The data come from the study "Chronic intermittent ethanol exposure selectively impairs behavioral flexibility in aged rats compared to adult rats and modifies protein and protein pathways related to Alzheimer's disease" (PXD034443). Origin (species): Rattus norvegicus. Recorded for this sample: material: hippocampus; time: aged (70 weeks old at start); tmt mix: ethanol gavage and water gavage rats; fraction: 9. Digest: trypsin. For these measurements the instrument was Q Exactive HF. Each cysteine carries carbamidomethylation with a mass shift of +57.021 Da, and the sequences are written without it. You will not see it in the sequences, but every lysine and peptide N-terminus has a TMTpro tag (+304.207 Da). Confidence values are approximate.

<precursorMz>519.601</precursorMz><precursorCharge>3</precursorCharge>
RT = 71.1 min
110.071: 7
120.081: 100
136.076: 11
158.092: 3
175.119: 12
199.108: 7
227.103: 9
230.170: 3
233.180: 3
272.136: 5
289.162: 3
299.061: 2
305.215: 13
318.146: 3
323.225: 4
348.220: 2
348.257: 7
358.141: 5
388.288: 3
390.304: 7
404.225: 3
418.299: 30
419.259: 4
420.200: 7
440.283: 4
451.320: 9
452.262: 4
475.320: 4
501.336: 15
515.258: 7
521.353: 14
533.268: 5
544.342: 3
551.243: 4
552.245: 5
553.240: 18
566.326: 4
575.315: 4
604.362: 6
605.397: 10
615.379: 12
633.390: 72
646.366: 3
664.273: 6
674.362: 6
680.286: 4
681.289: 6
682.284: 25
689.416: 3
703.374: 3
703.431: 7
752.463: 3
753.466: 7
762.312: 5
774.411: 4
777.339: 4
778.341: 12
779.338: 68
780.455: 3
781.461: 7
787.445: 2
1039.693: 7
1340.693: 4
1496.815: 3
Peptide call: LTNFPEMMNR
Conf.: near certain, 99%
Modifications: only the fixed ones; Elemental formula: C61[13C]7H110N16[15N]2O19S2; Monoisotopic mass: 1555.7812 Da; Matched intensity: 51%; Backbone bonds with an ion: 8 of 9; Source protein: COP9 signalosome complex subunit 2 (Cops2, P61203); Organism: Rattus norvegicus; Neutral mass: 1555.781 Da; Residues whose order the peaks leave open: T2-N3
Labelled peaks: 120.081 is imm F, 158.092 is y1-NH3, 175.119 is y1, 199.108 is PE-CO internal, 227.103 is PE internal, 272.136 is y2-NH3, 289.162 is y2, 305.215 is cleaved tag, 358.141 is PEM internal, 390.304 is a1, 418.299 is b1, 420.200 is y3, 501.336 is b2-H2O, 551.243 is y4, 605.397 is a3, 615.379 is b3-H2O, 633.390 is b3, 680.286 is y5, 752.463 is a4, 777.339 is y6, 780.455 is b4